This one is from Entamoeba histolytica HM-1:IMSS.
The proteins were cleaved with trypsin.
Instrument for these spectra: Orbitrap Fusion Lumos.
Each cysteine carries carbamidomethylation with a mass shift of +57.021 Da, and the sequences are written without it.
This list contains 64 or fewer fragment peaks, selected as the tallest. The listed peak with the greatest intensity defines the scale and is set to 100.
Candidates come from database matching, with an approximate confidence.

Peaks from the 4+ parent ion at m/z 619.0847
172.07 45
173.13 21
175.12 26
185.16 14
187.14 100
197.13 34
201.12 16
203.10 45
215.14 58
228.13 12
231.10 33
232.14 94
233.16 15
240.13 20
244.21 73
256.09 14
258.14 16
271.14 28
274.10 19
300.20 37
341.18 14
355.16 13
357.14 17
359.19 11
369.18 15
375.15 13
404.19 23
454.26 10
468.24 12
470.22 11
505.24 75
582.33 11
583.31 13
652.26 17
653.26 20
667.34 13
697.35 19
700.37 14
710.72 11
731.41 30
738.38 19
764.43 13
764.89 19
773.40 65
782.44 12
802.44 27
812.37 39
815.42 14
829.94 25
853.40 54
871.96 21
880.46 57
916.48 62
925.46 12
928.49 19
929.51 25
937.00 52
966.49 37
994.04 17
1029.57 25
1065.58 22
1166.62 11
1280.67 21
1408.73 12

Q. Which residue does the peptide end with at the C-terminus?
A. That is arginine (R).

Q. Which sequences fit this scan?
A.
- ITEGSILTIHQNHLNALITGN[+0.9840]GR: almost certain, 98%

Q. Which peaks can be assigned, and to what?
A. 173.13 = SI-28 internal, 175.12 = y1, 187.14 = a2, 197.13 = b2-18, 201.12 = SI internal, 203.10 = TE-28 internal, 215.14 = b2, 228.13 = LN internal, 231.10 = TE internal, 232.14 = y2, 240.13 = GSI-18 internal, 256.09 = EGS-18 internal, 258.14 = GSI internal, 274.10 = EGS internal, 375.15 = TEGS internal, 404.19 = y4, 470.22 = b5-18, 505.24 = y5, 583.31 = b6-18, 710.72 = y20^3+, 731.41 = y7, 764.89 = y14-17^2+, 773.40 = y14^2+, 802.44 = y8, 829.94 = y15^2+, 871.96 = b16^2+, 880.46 = y16^2+, 916.48 = y9, 937.00 = y17^2+, 1029.57 = y10, 1166.62 = y11, 1280.67 = y12, 1408.73 = y13